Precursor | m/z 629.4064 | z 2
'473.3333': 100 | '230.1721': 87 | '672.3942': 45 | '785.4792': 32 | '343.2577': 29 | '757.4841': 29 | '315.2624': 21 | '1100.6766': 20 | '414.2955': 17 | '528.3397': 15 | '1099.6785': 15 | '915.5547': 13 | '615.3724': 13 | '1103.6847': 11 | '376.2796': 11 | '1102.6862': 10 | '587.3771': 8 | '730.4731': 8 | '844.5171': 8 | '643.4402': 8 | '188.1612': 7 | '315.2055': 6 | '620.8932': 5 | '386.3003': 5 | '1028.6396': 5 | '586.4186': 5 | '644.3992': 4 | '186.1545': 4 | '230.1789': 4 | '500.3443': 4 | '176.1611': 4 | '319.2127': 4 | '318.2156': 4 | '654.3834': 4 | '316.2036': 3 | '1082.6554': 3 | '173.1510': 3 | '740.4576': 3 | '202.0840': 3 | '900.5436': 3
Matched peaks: y1 +K[+229.1629] (376.2796) | y2 +P (473.3333) | y3 +L (586.4186) | y4 +G (643.4402) | y5 +S (730.4731) | y6 +N (844.5171) | y7 +A (915.5547) | b1 +[+229.1629]-L (343.2577) | b2 +A (414.2955) | b3 +N (528.3397) | b4 +S (615.3724) | b5 +G (672.3942) | b6 +L (785.4792) | b5-18 (654.3834) | a1 (315.2624) | a2 (386.3003) | a3 (500.3443) | a4 (587.3771) | a5 (644.3992) | a6 (757.4841) | p-17^2 (620.8932) | internal NS (202.0840) | whole tag (230.1721)
Leading candidate: [+229.1629]-LANSGLPK[+229.1629]
Posterior probability: 99%
PTMs: a TMT 6/10/11-plex tag on the N-terminus and a TMT 6/10/11-plex tag on K8
Elemental formula: C51[13C]8H102N12[15N]2O15
Mass error: +9.9 ppm
Share of listed intensity explained: 81%
Bonds covered: 7 of 7
Protein: Flagellar M-ring protein (Dhaf_4150, B8FTR6)
Protein positions: 99-106

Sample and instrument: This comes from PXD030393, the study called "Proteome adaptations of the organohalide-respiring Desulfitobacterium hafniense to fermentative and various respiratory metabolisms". Organism of origin: Desulfitobacterium hafniense DCB-2. Sample details: strain: DCB-2; material: cells; extract: OFF-Gel peptide fraction; fraction: 12. The peptides result from digestion with trypsin. These are HCD spectra acquired on Orbitrap Fusion Lumos.